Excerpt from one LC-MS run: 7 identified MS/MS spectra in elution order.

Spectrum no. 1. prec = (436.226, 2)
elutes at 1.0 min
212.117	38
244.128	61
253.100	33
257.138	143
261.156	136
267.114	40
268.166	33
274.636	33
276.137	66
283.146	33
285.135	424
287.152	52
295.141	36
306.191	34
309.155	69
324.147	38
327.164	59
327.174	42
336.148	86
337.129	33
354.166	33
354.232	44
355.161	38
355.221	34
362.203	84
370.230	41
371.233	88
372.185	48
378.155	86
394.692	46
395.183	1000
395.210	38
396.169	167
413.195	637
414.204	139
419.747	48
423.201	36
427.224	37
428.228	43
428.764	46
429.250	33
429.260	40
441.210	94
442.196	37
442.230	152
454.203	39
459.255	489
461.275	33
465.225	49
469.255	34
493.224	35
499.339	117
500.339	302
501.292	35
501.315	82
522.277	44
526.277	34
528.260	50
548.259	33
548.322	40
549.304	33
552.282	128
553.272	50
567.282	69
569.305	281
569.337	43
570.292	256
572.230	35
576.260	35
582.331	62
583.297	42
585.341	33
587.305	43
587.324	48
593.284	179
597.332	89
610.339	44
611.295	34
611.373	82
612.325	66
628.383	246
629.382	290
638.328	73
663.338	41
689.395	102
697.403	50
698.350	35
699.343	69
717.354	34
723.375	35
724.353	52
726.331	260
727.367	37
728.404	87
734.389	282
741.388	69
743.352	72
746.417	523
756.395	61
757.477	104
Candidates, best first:
1) HFQPTNK (98%)
What each peak is: 244.128 is y2-NH3; 257.138 is a2; 261.156 is y2; 276.137 is internal FQ; 285.135 is b2; 309.155 is internal QPT-H2O; 327.164 is internal QPT; 354.166 is b6-H2O(2+); 362.203 is y3; 395.183 is b3-H2O; 396.169 is b3-NH3; 413.195 is b3; 427.224 is p-H2O(2+); 441.210 is internal QPTN; 442.230 is y4-NH3; 459.255 is y4; 493.224 is b4-NH3; 569.305 is y5-H2O; 570.292 is y5-NH3; 583.297 is a5; 587.324 is y5; 593.284 is b5-H2O; 611.295 is b5; 717.354 is y6-NH3; 734.389 is y6

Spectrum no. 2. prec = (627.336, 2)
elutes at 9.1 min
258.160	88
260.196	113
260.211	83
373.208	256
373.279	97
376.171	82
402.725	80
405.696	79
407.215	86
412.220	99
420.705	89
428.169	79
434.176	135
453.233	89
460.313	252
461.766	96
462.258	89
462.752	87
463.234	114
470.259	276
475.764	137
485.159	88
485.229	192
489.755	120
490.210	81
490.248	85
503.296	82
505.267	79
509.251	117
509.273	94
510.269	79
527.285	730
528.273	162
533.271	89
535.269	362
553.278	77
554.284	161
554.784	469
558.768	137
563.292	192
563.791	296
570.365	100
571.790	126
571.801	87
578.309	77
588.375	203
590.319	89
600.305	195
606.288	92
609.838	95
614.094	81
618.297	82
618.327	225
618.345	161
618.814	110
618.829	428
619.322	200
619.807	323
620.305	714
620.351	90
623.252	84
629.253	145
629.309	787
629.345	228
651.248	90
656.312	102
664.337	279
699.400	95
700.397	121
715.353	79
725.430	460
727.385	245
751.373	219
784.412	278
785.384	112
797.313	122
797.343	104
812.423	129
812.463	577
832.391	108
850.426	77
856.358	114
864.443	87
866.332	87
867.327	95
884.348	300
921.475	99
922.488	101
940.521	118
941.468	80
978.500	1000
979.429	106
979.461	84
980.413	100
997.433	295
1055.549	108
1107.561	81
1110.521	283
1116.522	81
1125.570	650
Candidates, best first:
1) KFGGLSHGPPEK (99%)
What each peak is: 258.160 is b2-H2O; 373.208 is y3; 453.233 is y4-NH3; 470.259 is y4; 489.755 is b10(2+); 503.296 is b5; 509.273 is y5-H2O; 527.285 is y5; 554.284 is b11(2+); 554.784 is y11-NH3(2+); 563.292 is y11(2+); 590.319 is b6; 618.327 is p-H2O(2+); 618.829 is p-NH3(2+); 664.337 is y6; 727.385 is b7; 751.373 is y7; 784.412 is b8; 864.443 is y8; 921.475 is y9; 978.500 is b10; 1107.561 is b11; 1125.570 is y11

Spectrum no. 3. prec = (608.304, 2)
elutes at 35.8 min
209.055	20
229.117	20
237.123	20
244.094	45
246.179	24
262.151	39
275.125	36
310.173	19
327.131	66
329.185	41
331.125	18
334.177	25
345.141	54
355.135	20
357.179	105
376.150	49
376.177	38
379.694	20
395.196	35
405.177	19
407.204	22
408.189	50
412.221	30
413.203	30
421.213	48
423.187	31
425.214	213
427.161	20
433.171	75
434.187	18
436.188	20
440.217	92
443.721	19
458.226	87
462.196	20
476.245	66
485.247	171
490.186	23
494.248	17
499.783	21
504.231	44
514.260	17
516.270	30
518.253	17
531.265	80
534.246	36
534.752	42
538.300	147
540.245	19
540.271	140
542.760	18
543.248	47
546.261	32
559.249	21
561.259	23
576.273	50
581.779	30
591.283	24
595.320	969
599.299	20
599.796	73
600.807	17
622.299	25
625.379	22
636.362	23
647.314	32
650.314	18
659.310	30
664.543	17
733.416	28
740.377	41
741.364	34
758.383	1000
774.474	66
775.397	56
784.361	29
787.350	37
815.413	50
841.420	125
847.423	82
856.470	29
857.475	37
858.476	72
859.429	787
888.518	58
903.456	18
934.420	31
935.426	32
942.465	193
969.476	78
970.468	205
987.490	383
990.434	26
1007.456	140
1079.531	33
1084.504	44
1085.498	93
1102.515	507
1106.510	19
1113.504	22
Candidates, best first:
1) IDQTYGLYSR (99%)
What each peak is: 229.117 is b2; 244.094 is internal DQ; 262.151 is y2; 327.131 is internal DQT-H2O; 329.185 is a3; 334.177 is internal YGL; 345.141 is internal DQT; 357.179 is b3; 379.694 is y6(2+); 407.204 is y3-H2O; 408.189 is y3-NH3; 421.213 is y7-H2O(2+); 425.214 is y3; 440.217 is b4-H2O; 458.226 is b4; 485.247 is y8-H2O(2+); 494.248 is y8(2+); 538.300 is y4; 542.760 is y9-H2O(2+); 543.248 is y9-NH3(2+); 595.320 is y5; 599.299 is p-H2O(2+); 599.796 is p-NH3(2+); 740.377 is y6-H2O; 758.383 is y6; 841.420 is y7-H2O; 859.429 is y7; 969.476 is y8-H2O; 970.468 is y8-NH3; 987.490 is y8; 1084.504 is y9-H2O; 1085.498 is y9-NH3; 1102.515 is y9

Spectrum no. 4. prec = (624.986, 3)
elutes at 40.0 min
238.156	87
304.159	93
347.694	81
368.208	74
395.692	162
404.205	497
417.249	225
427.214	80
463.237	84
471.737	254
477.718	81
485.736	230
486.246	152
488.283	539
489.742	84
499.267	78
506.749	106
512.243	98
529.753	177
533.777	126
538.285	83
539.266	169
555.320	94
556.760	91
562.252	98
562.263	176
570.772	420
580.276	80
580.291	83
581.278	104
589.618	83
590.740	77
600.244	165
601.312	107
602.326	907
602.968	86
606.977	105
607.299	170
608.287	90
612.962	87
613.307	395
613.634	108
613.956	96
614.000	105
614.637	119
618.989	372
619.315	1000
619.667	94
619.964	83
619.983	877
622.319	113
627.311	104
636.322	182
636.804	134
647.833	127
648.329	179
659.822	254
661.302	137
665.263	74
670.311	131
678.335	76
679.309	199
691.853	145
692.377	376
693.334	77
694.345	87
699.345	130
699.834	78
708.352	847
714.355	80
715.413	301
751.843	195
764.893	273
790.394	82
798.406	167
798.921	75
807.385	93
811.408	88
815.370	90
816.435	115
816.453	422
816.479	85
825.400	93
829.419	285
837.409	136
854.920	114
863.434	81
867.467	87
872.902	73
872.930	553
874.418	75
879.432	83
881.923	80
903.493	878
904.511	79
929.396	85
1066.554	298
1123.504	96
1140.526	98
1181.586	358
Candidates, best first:
1) KSELPHDYSTLNALER (99%)
What each peak is: 304.159 is y2; 395.692 is b7-NH3(2+); 404.205 is b7(2+); 417.249 is y3; 485.736 is b8(2+); 488.283 is y4; 533.777 is y9(2+); 538.285 is b5-NH3; 555.320 is b5; 570.772 is b10-H2O(2+); 600.244 is internal PHDYS; 602.326 is y5; 618.989 is p-H2O(3+); 619.315 is p-NH3(3+); 627.311 is b11-H2O(2+); 636.322 is b11(2+); 659.822 is y11(2+); 692.377 is b6; 693.334 is b12(2+); 699.345 is y12-H2O(2+); 699.834 is y12-NH3(2+); 708.352 is y12(2+); 715.413 is y6; 764.893 is y13(2+); 807.385 is b7; 816.453 is y7; 829.419 is y14(2+); 872.930 is y15(2+); 903.493 is y8; 1066.554 is y9; 1140.526 is b10-H2O; 1181.586 is y10

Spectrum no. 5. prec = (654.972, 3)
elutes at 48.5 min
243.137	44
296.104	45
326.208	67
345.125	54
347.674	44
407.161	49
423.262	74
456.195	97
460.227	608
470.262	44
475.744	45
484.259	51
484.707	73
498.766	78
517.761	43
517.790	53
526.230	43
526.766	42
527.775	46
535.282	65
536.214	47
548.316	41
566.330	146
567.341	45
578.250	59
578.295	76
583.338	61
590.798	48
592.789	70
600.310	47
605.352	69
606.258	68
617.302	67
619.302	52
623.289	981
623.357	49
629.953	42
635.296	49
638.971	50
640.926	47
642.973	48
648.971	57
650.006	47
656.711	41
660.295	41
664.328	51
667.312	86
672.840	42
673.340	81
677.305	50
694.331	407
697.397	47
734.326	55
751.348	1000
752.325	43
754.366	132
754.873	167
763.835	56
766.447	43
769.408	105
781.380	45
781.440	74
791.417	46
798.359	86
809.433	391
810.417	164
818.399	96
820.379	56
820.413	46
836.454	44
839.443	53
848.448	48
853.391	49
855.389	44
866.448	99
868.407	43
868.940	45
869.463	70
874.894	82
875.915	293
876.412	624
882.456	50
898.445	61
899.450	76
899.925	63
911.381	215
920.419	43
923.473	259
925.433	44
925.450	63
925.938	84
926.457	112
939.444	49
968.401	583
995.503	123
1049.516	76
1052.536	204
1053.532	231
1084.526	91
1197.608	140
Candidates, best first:
1) TIIHTGWWGC[Carbamidomethyl]GAYGNNR (99%)
What each peak is: 347.674 is y6(2+); 456.195 is y8(2+); 460.227 is y4; 484.707 is y9(2+); 517.761 is b9-H2O(2+); 526.766 is b9(2+); 548.316 is b5-H2O; 566.330 is b5; 605.352 is b6-H2O; 606.258 is y5-NH3; 623.289 is y5; 623.357 is b6; 635.296 is b11(2+); 648.971 is p-H2O(3+); 677.305 is y6-NH3; 694.331 is y6; 734.326 is y7-NH3; 751.348 is y7; 781.440 is a7; 791.417 is b7-H2O; 809.433 is b7; 874.894 is y15(2+); 911.381 is y8; 968.401 is y9; 995.503 is b8; 1052.536 is b9; 1053.532 is b9+i

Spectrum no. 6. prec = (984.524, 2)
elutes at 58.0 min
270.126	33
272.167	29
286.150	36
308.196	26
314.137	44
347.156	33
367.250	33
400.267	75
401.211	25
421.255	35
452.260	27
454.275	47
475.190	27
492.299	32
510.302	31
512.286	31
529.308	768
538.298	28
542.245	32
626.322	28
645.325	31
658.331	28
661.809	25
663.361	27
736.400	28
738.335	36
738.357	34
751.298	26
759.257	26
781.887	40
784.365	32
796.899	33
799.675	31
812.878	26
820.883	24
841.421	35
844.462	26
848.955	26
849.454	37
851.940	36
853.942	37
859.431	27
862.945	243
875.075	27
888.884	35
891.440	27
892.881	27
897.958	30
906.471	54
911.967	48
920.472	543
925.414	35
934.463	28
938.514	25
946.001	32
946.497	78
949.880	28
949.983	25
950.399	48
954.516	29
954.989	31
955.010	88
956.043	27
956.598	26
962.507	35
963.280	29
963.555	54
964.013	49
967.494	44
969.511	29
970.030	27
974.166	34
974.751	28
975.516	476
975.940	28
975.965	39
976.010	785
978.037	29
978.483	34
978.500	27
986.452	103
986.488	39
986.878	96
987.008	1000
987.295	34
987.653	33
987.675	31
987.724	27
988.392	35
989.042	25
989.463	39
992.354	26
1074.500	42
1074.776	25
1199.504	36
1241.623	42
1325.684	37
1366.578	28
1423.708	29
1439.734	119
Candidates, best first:
1) RPLSTFFLFSQDERPK (95%)
What each peak is: 286.150 is internal ER; 367.250 is b3; 400.267 is y3; 454.275 is b4; 512.286 is y4-NH3; 529.308 is y4; 538.298 is b5-NH3; 626.322 is y5-H2O; 841.421 is y7-H2O; 848.955 is y14-H2O(2+); 849.454 is b7; 853.942 is b14-H2O(2+); 859.431 is y7; 862.945 is b14(2+); 897.958 is y15-NH3(2+); 906.471 is y15(2+); 975.516 is p-H2O(2+); 976.010 is p-NH3(2+); 989.463 is y8-NH3; 1439.734 is b12

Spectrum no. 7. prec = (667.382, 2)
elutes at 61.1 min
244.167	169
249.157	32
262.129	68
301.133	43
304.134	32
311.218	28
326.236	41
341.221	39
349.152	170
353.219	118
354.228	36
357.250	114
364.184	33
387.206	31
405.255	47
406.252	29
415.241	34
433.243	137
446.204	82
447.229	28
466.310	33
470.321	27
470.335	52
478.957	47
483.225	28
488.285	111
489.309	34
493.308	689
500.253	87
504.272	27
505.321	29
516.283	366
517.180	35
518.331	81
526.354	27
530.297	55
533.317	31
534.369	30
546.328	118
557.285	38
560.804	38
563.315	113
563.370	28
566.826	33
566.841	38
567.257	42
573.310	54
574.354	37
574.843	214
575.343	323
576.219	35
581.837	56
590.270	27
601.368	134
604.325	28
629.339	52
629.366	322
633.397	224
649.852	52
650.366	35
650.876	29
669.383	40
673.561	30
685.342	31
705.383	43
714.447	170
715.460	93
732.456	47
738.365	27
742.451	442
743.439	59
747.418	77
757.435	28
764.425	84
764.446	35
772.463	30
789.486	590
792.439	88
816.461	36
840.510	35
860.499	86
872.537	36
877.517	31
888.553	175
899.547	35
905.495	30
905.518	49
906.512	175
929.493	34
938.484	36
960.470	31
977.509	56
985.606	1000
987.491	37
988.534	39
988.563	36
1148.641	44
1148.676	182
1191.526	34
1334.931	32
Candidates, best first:
1) GQYPVGVYILPK (99%)
What each peak is: 244.167 is y2; 349.152 is b3; 353.219 is internal PVGV; 357.250 is y3; 433.243 is internal GVYI; 446.204 is b4; 470.335 is y4; 489.309 is internal VYIL; 493.308 is y9(2+); 516.283 is internal PVGVY; 574.843 is y10(2+); 629.366 is internal PVGVYI; 633.397 is y5; 732.456 is y6; 772.463 is y7-NH3; 789.486 is y7; 888.553 is y8; 977.509 is b9; 985.606 is y9; 1148.676 is y10

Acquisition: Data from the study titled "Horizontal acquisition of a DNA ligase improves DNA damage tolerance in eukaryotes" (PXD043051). Species of origin: Adineta vaga. Proteolytic enzyme: trypsin. What were the spectra measured on? timsTOF Pro.